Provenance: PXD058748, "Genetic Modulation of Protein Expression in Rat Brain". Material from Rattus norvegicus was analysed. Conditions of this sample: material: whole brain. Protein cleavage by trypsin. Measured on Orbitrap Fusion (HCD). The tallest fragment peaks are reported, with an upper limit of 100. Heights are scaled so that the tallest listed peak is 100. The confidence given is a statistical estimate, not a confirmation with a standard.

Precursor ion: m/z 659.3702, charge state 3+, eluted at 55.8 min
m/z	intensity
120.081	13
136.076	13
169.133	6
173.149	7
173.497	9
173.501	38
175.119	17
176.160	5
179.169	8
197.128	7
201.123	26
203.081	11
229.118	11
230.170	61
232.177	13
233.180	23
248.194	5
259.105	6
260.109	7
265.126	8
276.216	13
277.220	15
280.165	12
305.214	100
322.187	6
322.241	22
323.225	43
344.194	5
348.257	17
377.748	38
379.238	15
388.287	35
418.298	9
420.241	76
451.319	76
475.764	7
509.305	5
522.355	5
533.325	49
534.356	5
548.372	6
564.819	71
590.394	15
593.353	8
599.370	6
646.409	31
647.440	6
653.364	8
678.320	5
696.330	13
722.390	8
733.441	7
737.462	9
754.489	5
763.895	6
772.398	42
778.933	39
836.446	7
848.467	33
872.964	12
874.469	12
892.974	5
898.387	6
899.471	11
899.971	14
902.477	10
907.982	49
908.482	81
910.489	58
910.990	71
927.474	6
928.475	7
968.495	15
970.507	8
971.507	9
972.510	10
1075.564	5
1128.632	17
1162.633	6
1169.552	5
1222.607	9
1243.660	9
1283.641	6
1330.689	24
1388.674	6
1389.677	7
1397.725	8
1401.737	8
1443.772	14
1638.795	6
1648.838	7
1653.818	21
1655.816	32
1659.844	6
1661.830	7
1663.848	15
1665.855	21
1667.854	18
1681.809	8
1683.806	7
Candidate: (tmtpro)-DIISDTSGEFRK(tmtpro) 99%
PTMs: a TMTpro tag on the N-terminus and a TMTpro tag on K12
Precursor mass error: +0.8 ppm
Matched intensity: 36%
Bond coverage: 7 of 11
Species: Rattus norvegicus
Peak annotations:
- 120.081: Imm-F
- 305.214: tag ion
- 377.748: y3(2+)
- 420.241: b1
- 451.319: y1
- 533.325: b2
- 564.819: y7(2+)
- 590.394: y2-NH3
- 646.409: b3
- 653.364: p-H2O(3+)
- 722.390: y10(2+)
- 733.441: b4
- 737.462: y3-NH3
- 754.489: y3
- 778.933: y11(2+)
- 848.467: b5
- 1075.564: b8-H2O
- 1128.632: y7
- 1222.607: b9
- 1243.660: y8
- 1330.689: y9
- 1443.772: y10